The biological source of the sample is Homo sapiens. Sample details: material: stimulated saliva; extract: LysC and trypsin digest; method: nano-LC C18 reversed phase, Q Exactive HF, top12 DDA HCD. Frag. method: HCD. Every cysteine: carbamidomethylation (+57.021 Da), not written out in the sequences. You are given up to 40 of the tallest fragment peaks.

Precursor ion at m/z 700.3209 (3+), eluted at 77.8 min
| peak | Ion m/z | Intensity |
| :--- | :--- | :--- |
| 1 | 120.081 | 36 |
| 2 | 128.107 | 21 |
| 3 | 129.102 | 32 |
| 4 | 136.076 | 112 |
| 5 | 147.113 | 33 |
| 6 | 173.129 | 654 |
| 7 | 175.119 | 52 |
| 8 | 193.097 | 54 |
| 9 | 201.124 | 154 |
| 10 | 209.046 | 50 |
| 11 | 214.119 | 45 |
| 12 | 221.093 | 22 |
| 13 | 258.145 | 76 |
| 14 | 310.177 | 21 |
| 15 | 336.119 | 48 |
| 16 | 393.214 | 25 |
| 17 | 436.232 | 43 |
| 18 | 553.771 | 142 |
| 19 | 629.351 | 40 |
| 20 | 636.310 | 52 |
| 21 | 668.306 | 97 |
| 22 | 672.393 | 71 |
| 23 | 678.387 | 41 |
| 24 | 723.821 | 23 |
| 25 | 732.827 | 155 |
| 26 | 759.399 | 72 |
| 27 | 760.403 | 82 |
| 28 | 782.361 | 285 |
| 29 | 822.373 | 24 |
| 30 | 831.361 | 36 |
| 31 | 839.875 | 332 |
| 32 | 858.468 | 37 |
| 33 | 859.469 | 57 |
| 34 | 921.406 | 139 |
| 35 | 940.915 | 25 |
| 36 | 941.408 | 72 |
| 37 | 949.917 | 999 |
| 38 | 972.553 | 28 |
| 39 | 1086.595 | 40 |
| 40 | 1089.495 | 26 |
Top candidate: SLGYDVENDRQGEAEFNR, 0.99
Calculated monoisotopic mass: 2097.9352 Da
Mass error: +2.7 ppm
Share of listed intensity explained: 83%
Protein: Alpha-actinin-4 (ACTN4, O43707)
Location: 796-813
Species: Homo sapiens
Peak labels: 120.081 is immonium F, 136.076 is immonium Y, 173.129 is a2, 175.119 is y1, 193.097 is int GY-CO, 201.124 is b2, 221.093 is int GY, 258.145 is b3, 336.119 is int GYD, 436.232 is y3, 553.771 is y9++, 636.310 is y5, 668.306 is y11++, 732.827 is y12++, 782.361 is y13++, 822.373 is y7, 831.361 is y14-NH3++, 839.875 is y14++, 921.406 is y15++, 940.915 is y16-H2O++, 941.408 is y16-NH3++, 949.917 is y16++